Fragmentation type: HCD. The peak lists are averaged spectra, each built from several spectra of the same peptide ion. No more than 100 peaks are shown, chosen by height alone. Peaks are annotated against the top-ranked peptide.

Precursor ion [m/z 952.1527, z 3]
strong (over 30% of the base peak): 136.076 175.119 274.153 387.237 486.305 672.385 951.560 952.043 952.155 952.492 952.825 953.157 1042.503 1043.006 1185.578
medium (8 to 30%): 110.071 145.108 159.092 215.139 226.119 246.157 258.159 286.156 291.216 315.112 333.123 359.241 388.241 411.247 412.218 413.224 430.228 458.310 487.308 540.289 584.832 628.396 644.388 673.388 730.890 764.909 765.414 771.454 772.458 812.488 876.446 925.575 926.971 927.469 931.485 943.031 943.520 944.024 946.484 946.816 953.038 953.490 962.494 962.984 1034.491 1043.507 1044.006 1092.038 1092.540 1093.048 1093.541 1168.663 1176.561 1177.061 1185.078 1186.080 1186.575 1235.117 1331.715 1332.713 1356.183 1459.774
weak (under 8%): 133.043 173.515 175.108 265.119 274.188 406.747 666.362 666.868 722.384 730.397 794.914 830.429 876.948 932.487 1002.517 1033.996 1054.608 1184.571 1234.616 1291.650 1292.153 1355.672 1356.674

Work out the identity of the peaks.
110.071 = imm. H; 133.043 = imm. C(cam); 136.076 = imm. Y; 145.108 = cleaved tag; 159.092 = imm. W; 175.119 = y1; 246.157 = a1; 258.159 = internal VW-CO; 265.119 = internal TY; 274.153 = b1; 274.188 = y2; 286.156 = internal VW; 315.112 = internal C(cam)AT-H2O; 333.123 = internal C(cam)AT; 359.241 = a2; 387.237 = b2; 388.241 = b2 M+1; 406.747 = y5++; 411.247 = y3; 458.310 = a3; 486.305 = b3; 487.308 = b3 M+1; 540.289 = y4; 584.832 = y8++; 644.388 = a4; 666.362 = y9++; 666.868 = y9++ M+1; 672.385 = b4; 673.388 = b4 M+1; 730.397 = y10++; 730.890 = y10++ M+1; 771.454 = b5; 772.458 = b5 M+1; 794.914 = y11++; 812.488 = y5; 876.446 = y12++; 876.948 = y12++ M+1; 925.575 = y6; 926.971 = y13++; 927.469 = y13++ M+1; 931.485 = b6; 932.487 = b6 M+1; 946.484 = precursor-NH3+++; 946.816 = precursor-NH3+++ M+1; 952.155 = precursor+++; 952.492 = precursor+++ M+1; 952.825 = precursor+++ M+2; 953.157 = precursor+++ M+3; 962.494 = y14++; 962.984 = y14++ M+1; 1002.517 = b7; 1042.503 = y15++; 1043.006 = y15++ M+1; 1043.507 = y15++ M+2; 1044.006 = y15++ M+3; 1054.608 = y7; 1092.038 = y16++; 1092.540 = y16++ M+1; 1093.048 = y16++ M+2; 1093.541 = y16++ M+3; 1168.663 = y8; 1176.561 = y17-NH3++; 1177.061 = y17-NH3++ M+1; 1185.078 = y17++; 1185.578 = y17++ M+1; 1186.080 = y17++ M+2; 1186.575 = y17++ M+3; 1234.616 = y18++; 1235.117 = y18++ M+1; 1331.715 = y9; 1332.713 = y9 M+1; 1459.774 = y10

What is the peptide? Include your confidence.
(itraq4)-ELVWVC(cam)ATYEQYNEIK(itraq4)EHVR
Confidence: secure, 99%
Not ruled out: none

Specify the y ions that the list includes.
y1, y2, y3, y4, y5, y6, y7, y8, y9, y10, y11, y12, y13, y14, y15, y16, y17 and y18.

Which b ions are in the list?
b1, b2, b3, b4, b5, b6 and b7.

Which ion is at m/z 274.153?
m/z: 274.153 | Ion: b1 | Description: the first residue (E), charge 1+